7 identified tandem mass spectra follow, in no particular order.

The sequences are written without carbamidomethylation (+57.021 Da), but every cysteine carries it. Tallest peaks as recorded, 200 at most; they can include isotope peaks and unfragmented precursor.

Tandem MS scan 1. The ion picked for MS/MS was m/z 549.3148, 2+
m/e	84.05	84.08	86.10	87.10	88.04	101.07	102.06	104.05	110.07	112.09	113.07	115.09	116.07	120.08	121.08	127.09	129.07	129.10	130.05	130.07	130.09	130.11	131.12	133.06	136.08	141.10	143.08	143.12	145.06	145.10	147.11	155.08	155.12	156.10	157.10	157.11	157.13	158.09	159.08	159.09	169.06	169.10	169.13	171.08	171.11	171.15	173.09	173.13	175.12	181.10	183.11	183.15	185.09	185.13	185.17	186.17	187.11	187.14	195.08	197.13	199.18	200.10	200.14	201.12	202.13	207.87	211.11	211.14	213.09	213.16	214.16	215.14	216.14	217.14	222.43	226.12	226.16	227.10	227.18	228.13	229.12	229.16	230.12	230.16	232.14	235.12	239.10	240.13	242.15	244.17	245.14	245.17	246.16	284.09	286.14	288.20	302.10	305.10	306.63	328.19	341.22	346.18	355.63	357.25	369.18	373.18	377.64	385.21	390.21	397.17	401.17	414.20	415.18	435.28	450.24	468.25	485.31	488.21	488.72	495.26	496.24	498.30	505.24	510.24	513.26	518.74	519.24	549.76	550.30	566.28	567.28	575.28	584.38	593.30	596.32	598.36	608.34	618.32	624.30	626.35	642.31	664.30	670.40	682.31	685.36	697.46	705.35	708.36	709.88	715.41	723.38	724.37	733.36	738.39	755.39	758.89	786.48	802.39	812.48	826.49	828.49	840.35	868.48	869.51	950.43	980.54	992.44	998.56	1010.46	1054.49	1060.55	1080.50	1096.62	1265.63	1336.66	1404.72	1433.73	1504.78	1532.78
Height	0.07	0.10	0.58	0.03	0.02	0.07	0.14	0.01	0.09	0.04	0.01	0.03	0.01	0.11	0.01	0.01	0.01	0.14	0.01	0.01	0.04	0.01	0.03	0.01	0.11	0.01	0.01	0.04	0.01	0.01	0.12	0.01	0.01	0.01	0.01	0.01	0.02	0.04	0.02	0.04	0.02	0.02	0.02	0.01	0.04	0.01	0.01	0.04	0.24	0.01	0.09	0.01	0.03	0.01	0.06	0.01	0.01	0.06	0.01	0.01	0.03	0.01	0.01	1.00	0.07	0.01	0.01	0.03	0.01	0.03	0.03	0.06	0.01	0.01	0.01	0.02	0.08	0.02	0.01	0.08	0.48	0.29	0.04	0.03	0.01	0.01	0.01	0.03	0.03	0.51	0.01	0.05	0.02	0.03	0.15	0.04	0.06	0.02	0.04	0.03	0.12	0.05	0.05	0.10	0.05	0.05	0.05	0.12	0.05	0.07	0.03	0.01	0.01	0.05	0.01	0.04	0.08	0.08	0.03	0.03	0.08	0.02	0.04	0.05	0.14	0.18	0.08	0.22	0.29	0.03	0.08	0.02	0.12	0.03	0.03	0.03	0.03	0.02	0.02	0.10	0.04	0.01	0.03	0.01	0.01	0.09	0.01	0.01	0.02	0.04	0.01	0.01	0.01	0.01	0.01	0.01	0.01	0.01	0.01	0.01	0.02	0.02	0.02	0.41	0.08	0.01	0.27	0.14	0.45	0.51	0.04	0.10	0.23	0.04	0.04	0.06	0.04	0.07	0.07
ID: VEGDLVQIPK (99%)
Precursor error: +2.0 ppm | Backbone bonds with an ion: 9 of 9
Assigned peaks: 201.12 -> a2; 86.10 -> imm L/I; 244.17 -> y2; 229.12 -> b2; 869.51 -> y8; 286.14 -> b3; 129.10 -> y1-H2O; 998.56 -> y9; 102.06 -> imm E; 584.38 -> y5; 147.11 -> y1; 385.21 -> GDLV internal; 341.22 -> LVQ internal; 357.25 -> y3; 84.08 -> imm K-NH3; 697.46 -> y6; 226.16 -> y2-H2O; 485.31 -> y4; 496.24 -> b5-H2O; 202.13 -> a2 13C; 101.07 -> imm Q; 84.05 -> imm E-H2O; 302.10 -> EGD internal; 245.17 -> y2 13C; 130.09 -> y1-NH3; 230.12 -> b2 13C; 401.17 -> b4; 87.10 -> imm L/I 13C; 328.19 -> DLV internal; 284.09 -> EGD-H2O internal; 88.04 -> imm D; 723.38 -> b7-H2O; 415.18 -> EGDL internal; 211.11 -> b2-H2O; 812.48 -> y7; 980.54 -> y9-H2O

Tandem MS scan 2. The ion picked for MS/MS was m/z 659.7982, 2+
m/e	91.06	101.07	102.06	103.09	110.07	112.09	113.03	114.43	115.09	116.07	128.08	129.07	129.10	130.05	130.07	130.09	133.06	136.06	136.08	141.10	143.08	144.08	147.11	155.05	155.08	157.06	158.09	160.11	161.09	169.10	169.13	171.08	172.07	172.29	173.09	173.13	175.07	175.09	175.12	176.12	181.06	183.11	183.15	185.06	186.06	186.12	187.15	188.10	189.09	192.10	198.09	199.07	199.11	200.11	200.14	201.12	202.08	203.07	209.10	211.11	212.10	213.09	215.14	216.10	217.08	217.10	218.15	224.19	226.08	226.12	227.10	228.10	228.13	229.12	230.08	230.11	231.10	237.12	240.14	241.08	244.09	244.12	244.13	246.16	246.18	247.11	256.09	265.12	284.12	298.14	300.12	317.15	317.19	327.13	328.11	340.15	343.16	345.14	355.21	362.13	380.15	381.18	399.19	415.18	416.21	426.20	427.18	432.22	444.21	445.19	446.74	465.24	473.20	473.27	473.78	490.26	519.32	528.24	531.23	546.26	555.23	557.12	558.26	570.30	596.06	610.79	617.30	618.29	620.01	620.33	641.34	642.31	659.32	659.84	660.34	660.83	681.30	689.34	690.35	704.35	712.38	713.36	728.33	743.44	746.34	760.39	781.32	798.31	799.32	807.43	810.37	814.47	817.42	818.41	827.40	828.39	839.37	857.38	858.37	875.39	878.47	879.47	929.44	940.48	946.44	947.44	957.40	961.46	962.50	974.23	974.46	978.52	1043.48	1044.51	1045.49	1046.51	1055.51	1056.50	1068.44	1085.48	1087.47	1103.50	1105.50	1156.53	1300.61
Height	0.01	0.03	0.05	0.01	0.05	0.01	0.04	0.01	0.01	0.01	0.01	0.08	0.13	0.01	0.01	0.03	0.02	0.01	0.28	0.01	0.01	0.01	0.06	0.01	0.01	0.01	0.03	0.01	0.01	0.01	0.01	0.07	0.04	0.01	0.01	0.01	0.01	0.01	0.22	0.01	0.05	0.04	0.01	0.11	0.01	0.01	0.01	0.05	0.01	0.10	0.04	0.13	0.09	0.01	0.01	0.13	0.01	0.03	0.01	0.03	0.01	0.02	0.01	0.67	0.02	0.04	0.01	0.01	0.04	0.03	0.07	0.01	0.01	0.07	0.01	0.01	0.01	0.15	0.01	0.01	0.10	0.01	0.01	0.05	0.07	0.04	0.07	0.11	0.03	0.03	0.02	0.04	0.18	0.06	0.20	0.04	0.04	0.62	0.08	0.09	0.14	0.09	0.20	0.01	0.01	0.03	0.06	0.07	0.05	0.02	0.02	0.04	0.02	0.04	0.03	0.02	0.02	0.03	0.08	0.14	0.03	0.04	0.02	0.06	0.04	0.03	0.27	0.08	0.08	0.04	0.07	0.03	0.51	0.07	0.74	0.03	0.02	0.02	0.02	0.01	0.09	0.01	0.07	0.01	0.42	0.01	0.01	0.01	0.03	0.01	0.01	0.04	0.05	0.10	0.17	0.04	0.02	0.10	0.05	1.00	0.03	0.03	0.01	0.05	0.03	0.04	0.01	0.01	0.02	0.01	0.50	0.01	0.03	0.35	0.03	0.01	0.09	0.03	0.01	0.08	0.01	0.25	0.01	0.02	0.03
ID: TNEVEEANDAAR (99%)
Precursor error: +1.6 ppm | Backbone bonds with an ion: 10 of 11
Assigned peaks: 875.39 -> y8; 216.10 -> b2; 345.14 -> b3; 974.46 -> y9; 746.34 -> y7; 617.30 -> y6; 1103.50 -> y10; 175.12 -> y1; 328.11 -> b3-NH3; 317.19 -> y3; 546.26 -> y5; 201.12 -> EV-CO internal; 199.07 -> b2-NH3; 244.09 -> NE internal; 857.38 -> y8-H2O; 1085.48 -> y10-H2O; 432.22 -> y4; 728.33 -> y7-H2O; 229.12 -> EV internal; 327.13 -> b3-H2O; 427.18 -> b4-NH3; 102.06 -> imm E; 858.37 -> y8-NH3; 188.10 -> a2; 444.21 -> b4; 246.16 -> y2; 343.16 -> NEV internal; 217.10 -> b2 13C; 317.15 -> a3; 226.08 -> NE-H2O internal; 198.09 -> b2-H2O; 426.20 -> b4-H2O; 211.11 -> EV-H2O internal; 158.09 -> y1-NH3; 416.21 -> a4; 115.09 -> AA-CO internal; 176.12 -> y1 13C; 112.09 -> imm R-NH3; 143.08 -> AA internal

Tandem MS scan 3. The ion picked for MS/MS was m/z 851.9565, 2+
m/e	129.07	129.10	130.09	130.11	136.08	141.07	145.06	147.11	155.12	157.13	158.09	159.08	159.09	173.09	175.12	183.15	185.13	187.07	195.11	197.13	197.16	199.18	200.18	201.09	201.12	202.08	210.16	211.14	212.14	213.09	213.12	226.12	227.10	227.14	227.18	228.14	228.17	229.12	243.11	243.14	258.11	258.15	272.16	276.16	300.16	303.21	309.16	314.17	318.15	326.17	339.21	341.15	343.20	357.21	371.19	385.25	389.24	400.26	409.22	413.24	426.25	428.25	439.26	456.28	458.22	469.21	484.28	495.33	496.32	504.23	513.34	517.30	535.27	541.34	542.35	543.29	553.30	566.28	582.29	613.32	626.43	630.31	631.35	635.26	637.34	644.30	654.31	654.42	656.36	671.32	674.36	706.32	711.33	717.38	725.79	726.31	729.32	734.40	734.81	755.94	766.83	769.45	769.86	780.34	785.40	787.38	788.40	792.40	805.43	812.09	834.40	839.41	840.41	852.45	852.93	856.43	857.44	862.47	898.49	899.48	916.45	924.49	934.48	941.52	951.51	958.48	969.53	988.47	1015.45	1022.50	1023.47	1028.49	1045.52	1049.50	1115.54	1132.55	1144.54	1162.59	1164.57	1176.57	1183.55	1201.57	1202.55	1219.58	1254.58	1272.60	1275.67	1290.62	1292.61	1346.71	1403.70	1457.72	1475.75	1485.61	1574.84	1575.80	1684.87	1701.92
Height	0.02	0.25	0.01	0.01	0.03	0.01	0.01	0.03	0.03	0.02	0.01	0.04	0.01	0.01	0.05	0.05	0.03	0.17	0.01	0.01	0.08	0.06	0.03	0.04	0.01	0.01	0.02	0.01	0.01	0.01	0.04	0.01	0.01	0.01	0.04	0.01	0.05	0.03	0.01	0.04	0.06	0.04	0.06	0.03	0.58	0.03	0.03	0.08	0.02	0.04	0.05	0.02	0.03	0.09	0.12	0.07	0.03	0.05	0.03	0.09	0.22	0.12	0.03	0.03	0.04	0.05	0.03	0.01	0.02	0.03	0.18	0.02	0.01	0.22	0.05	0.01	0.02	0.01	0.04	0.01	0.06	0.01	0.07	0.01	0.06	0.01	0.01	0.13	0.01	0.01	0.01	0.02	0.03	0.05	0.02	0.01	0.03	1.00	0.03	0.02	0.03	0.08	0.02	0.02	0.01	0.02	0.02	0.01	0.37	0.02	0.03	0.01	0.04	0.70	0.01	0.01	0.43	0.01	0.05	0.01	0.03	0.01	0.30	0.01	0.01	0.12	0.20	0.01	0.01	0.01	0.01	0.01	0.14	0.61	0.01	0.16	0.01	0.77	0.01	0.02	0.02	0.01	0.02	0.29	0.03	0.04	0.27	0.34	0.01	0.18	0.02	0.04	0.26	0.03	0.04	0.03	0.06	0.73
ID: KVEAIIDEAPPNPGPR (99%)
Precursor error: -3.8 ppm | Backbone bonds with an ion: 11 of 15
Assigned peaks: 734.40 -> y7; 1162.59 -> y11; 1049.50 -> y10; 300.16 -> VEA internal; 805.43 -> y8; 934.48 -> y9; 1275.67 -> y12; 1475.75 -> y14; 426.25 -> y4; 541.34 -> b5; 969.53 -> b9; 513.34 -> a5; 1346.71 -> y13; 654.42 -> b6; 428.25 -> b4; 357.21 -> b3; 413.24 -> VEAI internal; 314.17 -> EAI internal; 769.45 -> b7; 199.18 -> II-CO internal; 637.34 -> y6; 898.49 -> b8; 339.21 -> b3-H2O; 228.17 -> b2; 400.26 -> a4; 175.12 -> y1; 227.18 -> II internal; 201.09 -> EA internal; 200.18 -> a2; 185.13 -> AI internal; 409.22 -> y4-NH3; 229.12 -> VE internal; 309.16 -> PPN internal; 210.16 -> b2-H2O; 157.13 -> AI-CO internal; 195.11 -> PP internal; 211.14 -> b2-NH3; 201.12 -> VE-CO internal; 951.51 -> b9-H2O; 173.09 -> EA-CO internal; 158.09 -> y1-NH3

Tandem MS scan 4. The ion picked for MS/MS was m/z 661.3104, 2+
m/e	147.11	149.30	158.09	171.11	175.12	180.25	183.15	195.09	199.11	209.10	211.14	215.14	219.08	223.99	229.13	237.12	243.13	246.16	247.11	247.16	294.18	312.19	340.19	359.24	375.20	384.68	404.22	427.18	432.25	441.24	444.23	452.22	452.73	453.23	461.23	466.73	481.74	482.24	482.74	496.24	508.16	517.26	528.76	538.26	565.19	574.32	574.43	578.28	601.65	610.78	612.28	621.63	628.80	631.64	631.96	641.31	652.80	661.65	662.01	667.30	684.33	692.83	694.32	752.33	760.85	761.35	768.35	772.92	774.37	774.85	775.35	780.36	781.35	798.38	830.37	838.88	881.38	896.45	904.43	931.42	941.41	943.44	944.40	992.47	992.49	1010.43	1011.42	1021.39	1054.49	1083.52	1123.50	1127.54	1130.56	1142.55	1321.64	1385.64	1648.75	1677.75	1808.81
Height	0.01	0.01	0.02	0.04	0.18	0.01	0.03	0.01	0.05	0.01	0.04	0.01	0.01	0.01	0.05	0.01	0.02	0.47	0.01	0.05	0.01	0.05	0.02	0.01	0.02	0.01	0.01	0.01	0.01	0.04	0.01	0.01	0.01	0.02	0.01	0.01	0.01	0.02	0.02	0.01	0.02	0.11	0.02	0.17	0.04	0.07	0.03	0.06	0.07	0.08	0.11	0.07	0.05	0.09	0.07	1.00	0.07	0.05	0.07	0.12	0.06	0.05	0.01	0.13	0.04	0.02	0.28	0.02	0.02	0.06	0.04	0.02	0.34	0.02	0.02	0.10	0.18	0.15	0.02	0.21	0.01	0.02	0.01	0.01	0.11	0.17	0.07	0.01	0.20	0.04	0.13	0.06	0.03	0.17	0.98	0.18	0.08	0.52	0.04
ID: TPLEESTCTQR (90%)
Precursor error: +6.3 ppm | Backbone bonds with an ion: 7 of 10
Assigned peaks: 881.38 -> y7; 175.12 -> y1; 1010.43 -> y8; 1123.50 -> y9; 752.33 -> y6; 610.78 -> y10++; 652.80 -> p-NH3++; 312.19 -> b3; 199.11 -> b2; 441.24 -> b4; 171.11 -> a2; 158.09 -> y1-NH3; 294.18 -> b3-H2O; 404.22 -> y3

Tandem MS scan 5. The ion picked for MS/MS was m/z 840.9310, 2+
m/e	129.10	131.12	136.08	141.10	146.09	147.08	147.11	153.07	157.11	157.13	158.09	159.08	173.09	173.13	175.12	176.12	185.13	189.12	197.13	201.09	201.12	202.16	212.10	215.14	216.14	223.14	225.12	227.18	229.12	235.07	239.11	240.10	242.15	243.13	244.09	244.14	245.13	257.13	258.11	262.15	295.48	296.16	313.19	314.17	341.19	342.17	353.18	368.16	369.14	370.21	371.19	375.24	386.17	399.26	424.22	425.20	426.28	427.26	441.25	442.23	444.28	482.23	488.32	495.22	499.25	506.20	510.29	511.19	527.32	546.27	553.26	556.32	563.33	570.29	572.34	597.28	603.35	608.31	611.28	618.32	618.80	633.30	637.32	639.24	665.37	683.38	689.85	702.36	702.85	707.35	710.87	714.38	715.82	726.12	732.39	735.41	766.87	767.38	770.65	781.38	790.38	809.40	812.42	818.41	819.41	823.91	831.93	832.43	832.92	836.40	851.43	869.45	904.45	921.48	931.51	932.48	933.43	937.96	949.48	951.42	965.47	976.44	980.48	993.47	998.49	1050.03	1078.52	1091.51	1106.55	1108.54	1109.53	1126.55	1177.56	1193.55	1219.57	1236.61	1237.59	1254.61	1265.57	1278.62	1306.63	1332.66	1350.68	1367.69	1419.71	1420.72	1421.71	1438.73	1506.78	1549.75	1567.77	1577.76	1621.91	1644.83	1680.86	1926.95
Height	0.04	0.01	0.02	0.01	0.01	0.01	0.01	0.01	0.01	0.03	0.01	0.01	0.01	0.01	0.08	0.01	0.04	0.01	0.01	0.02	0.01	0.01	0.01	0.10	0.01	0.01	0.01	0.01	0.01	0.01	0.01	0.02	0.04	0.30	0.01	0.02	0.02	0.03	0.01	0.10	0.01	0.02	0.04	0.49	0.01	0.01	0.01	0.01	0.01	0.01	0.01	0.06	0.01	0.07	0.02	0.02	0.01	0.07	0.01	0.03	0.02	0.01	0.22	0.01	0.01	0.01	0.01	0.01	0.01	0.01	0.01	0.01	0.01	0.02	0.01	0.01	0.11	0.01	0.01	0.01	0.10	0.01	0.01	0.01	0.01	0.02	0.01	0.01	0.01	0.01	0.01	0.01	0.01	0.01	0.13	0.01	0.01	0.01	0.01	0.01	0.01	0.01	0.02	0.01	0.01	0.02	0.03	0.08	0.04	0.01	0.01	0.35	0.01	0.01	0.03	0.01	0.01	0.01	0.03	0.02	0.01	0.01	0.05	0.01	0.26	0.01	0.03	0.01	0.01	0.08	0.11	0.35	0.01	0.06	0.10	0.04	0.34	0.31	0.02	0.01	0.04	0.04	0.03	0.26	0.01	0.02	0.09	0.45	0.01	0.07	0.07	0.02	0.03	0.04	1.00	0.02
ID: LEALQQEHEDLLSR (99%)
Precursor error: -0.2 ppm | Backbone bonds with an ion: 13 of 13
Assigned peaks: 1680.86 -> p; 314.17 -> b3; 1438.73 -> y12; 869.45 -> y7; 1126.55 -> y9; 1237.59 -> y10-NH3; 1254.61 -> y10; 243.13 -> b2; 1367.69 -> y11; 998.49 -> y8; 488.32 -> y4; 732.39 -> y6; 603.35 -> y5; 1109.53 -> y9-NH3; 618.80 -> y10-H2O++; 262.15 -> y2; 215.14 -> a2; 1421.71 -> y12-NH3; 832.43 -> p-NH3++; 1108.54 -> y9-H2O; 175.12 -> y1; 1549.75 -> y13-H2O; 427.26 -> b4; 399.26 -> a4; 1567.77 -> y13; 375.24 -> y3; 1193.55 -> b10; 980.48 -> y8-H2O; 242.15 -> LQ internal; 313.19 -> ALQ internal; 1236.61 -> y10-H2O; 185.13 -> AL internal; 1306.63 -> b11; 831.93 -> p-H2O++; 257.13 -> QQ internal; 157.13 -> AL-CO internal; 949.48 -> b8; 442.23 -> EALQ internal; 1350.68 -> y11-NH3; 1078.52 -> b9; 244.14 -> b2 13C; 296.16 -> b3-H2O; 812.42 -> b7; 245.13 -> y2-NH3; 201.09 -> EA internal; 240.10 -> QE-H2O internal; 1420.72 -> y12-H2O; 683.38 -> b6; 921.48 -> a8; 1419.71 -> b12; 158.09 -> y1-NH3; 499.25 -> LQQE internal; 370.21 -> LQQ internal; 258.11 -> QE internal; 386.17 -> QQE internal; 225.12 -> b2-H2O; 710.87 -> y12-H2O++; 441.25 -> ALQQ internal; 597.28 -> b10++; 714.38 -> y6-H2O; 216.14 -> a2 13C; 201.12 -> LS internal; 665.37 -> b6-H2O; 227.18 -> LL internal; 368.16 -> QQE-H2O internal; 157.11 -> y1-H2O; 173.13 -> LS-CO internal; 495.22 -> HEDL internal; 173.09 -> EA-CO internal; 176.12 -> y1 13C; 229.12 -> DL internal

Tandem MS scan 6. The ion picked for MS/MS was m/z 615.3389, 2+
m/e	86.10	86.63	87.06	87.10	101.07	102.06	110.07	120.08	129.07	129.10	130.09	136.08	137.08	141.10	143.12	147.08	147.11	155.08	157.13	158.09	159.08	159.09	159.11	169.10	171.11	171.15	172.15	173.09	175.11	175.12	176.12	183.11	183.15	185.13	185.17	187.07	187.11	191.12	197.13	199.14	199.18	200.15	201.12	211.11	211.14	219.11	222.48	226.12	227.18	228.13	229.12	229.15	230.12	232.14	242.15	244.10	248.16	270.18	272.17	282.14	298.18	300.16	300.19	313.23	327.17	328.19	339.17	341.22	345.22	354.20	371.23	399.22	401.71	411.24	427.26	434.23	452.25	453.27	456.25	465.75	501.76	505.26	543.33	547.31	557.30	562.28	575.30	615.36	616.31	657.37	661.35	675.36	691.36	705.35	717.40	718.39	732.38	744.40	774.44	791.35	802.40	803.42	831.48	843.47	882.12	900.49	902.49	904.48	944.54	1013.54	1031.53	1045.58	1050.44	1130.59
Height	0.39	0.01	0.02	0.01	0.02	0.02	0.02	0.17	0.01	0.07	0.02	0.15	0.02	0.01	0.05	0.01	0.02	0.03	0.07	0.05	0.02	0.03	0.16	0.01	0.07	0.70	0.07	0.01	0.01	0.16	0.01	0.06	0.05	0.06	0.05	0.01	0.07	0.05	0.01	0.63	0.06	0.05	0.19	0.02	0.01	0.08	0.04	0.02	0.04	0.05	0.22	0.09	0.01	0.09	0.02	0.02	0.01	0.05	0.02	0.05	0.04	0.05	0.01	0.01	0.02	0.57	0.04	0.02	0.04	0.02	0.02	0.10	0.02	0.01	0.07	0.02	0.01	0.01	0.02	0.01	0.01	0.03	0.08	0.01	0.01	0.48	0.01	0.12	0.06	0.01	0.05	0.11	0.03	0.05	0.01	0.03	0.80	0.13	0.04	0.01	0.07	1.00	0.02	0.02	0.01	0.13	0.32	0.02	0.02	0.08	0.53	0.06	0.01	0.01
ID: VVEVAGLGCIGR (99%)
Precursor error: +2.8 ppm | Backbone bonds with an ion: 10 of 11
Assigned peaks: 803.42 -> y8; 732.38 -> y7; 171.15 -> a2; 199.14 -> b2; 328.19 -> b3; 1031.53 -> y10; 562.28 -> y5; 86.10 -> imm L/I; 902.49 -> y9; 229.12 -> VE internal; 201.12 -> VE-CO internal; 175.12 -> y1; 675.36 -> y6; 232.14 -> y2; 171.11 -> VA internal; 172.15 -> a2 13C; 427.26 -> b4; 300.16 -> EVA internal; 200.15 -> b2 13C; 143.12 -> VA-CO internal; 282.14 -> EVA-H2O internal; 228.13 -> VAG internal; 158.09 -> y1-NH3; 345.22 -> y3; 505.26 -> y4; 102.06 -> imm E; 341.22 -> VAGL internal; 101.07 -> AG-CO internal; 211.11 -> VE-H2O internal; 242.15 -> AGL internal; 300.19 -> a3; 176.12 -> y1 13C; 129.07 -> AG internal; 87.10 -> imm L/I 13C

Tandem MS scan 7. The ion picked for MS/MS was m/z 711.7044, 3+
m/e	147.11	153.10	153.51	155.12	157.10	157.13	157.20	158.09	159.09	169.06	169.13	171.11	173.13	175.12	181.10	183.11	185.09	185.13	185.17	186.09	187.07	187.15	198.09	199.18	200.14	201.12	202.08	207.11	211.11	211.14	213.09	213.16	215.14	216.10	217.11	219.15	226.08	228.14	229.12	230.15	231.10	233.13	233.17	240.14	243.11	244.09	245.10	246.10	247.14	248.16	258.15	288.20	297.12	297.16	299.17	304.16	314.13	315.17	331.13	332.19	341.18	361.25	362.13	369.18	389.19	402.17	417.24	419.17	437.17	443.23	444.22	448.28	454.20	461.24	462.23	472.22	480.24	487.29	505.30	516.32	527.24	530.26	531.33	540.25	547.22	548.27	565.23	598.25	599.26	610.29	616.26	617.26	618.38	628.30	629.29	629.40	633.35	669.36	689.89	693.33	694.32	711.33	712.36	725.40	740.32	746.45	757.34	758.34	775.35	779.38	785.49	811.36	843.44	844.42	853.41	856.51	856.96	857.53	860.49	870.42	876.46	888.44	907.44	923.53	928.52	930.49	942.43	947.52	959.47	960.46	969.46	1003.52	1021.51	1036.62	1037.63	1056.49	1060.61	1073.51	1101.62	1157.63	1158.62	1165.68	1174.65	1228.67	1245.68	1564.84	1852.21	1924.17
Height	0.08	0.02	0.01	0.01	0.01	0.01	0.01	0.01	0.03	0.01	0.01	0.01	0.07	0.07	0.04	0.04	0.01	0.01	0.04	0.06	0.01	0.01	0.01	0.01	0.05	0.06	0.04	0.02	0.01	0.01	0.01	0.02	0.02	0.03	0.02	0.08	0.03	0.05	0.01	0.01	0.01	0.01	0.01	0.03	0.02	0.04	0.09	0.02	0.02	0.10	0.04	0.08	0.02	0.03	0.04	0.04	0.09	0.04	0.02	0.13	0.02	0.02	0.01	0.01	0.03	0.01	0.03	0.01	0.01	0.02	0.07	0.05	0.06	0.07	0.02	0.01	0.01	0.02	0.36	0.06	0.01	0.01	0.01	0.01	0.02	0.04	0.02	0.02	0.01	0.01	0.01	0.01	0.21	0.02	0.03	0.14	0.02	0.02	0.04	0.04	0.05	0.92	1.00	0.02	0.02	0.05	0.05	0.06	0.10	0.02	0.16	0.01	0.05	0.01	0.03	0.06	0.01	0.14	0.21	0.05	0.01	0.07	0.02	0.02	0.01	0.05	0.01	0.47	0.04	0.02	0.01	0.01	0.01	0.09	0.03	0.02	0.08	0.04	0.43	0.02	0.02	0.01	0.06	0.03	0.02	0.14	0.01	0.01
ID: LSNETTELANLSNQIGSLTK (99%)
Precursor error: -2.2 ppm | Backbone bonds with an ion: 16 of 19
Assigned peaks: 947.52 -> y9; 505.30 -> y5; 618.38 -> y6; 860.49 -> y8; 775.35 -> b7; 248.16 -> y2; 1060.61 -> y10; 147.11 -> y1; 444.22 -> b4; 888.44 -> b8; 173.13 -> a2; 186.09 -> AN internal; 758.34 -> b7-NH3; 201.12 -> b2; 1174.65 -> y11; 746.45 -> y7; 200.14 -> NL-CO internal; 870.42 -> b8-H2O; 228.14 -> NL internal; 757.34 -> b7-H2O; 930.49 -> y9-NH3; 448.28 -> y4; 959.47 -> b9; 258.15 -> IGS internal; 244.09 -> NE internal; 183.11 -> b2-H2O; 315.17 -> b3; 1073.51 -> b10; 202.08 -> SN internal; 299.17 -> LAN internal; 297.16 -> b3-H2O; 226.08 -> NE-H2O internal; 240.14 -> IGS-H2O internal; 216.10 -> NE-CO internal; 1228.67 -> y12-NH3; 331.13 -> SNE internal; 243.11 -> NQ internal; 443.23 -> LSNQ internal; 215.14 -> LT internal; 361.25 -> y3; 628.30 -> b6-H2O; 487.29 -> y5-H2O; 1157.63 -> y11-NH3; 1245.68 -> y12; 1056.49 -> b10-NH3; 185.13 -> LA internal; 213.09 -> ET-H2O internal; 527.24 -> b5-H2O; 171.11 -> IG internal; 942.43 -> b9-NH3; 230.15 -> y2-H2O; 187.15 -> LT-CO internal; 231.10 -> ET internal; 158.09 -> AN-CO internal; 157.13 -> LA-CO internal

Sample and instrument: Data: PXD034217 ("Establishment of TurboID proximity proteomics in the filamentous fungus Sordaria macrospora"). Taxonomy: Sordaria macrospora. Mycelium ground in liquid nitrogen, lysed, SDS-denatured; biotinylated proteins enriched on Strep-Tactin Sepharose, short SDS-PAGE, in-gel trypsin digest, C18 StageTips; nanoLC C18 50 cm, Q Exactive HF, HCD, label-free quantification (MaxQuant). Protease: trypsin. The peptides were measured on Q Exactive HF. Where isotope peaks gave a fragment's charge, it was converted to its singly charged m/z.